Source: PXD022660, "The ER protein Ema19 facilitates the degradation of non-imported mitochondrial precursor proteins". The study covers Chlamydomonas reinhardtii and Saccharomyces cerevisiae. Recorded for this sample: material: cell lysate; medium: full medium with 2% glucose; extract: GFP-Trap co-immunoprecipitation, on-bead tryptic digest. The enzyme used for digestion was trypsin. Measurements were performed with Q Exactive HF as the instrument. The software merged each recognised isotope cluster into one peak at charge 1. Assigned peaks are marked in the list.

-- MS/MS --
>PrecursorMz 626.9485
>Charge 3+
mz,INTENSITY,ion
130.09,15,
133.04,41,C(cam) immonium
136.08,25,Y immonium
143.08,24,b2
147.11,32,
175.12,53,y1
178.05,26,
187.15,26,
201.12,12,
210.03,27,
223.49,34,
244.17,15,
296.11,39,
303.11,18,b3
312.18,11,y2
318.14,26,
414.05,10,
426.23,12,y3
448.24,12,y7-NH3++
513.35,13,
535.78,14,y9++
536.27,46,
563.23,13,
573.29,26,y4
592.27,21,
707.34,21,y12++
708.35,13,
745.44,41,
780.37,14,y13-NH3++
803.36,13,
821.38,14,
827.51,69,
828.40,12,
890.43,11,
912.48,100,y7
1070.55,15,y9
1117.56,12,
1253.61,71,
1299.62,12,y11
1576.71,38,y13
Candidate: AAC[+57.0215]YNNDGTPNKFNHR [99%]
PTMs: carbamidomethylation on C3; Molecular formula: C78H115N27O26S; Calculated mass: 1877.8227 Da; Matched intensity: 42%; Bonds covered: 10 of 15; Protein: Glutamine synthetase (GLN1, P32288); Location: 96-111; Cleavage: one end was not made by the enzyme; Order not fixed by the main ion series: N6-D7, G8-T9, P10-K12